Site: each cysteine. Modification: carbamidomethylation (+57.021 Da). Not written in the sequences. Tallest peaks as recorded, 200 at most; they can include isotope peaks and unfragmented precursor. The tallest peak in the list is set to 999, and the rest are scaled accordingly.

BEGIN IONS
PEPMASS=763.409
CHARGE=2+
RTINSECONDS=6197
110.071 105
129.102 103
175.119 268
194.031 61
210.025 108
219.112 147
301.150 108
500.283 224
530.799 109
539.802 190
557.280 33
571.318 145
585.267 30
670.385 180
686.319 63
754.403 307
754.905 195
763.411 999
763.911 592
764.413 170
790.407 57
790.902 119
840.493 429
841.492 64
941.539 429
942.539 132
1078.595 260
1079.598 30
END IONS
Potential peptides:
- AFTQHTGIVAPLDR - 50%
- AFTQHTGLVAPLDR - 50%
These differ only by I and L, which have the same mass.
Fragment ions (first sequence):
- 763.411: parent++
- 763.911: parent++ M+1
- 941.539: y9
- 840.493: y8
- 754.403: parent-H2O++
- 175.119: y1
- 1078.595: y10
- 500.283: y4
- 754.905: parent-H2O++ M+1
- 539.802: y10++
- 670.385: y6
- 764.413: parent++ M+2
- 219.112: b2
- 571.318: y5
- 942.539: y9 M+1
- 530.799: y10-H2O++
- 110.071: imm H
- 841.492: y8 M+1
- 686.319: b6
- 1079.598: y10 M+1

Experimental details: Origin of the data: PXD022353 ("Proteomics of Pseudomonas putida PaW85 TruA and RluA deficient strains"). organism=Pseudomonas putida KT2440. Conditions of this sample: strain: PaW85 (KT2440 isogenic); material: whole cells; genotype: wild type; medium: M9 glucose + casamino acids; time: mid-log phase. Enzyme used for proteolysis: trypsin. Data were collected on LTQ Orbitrap XL.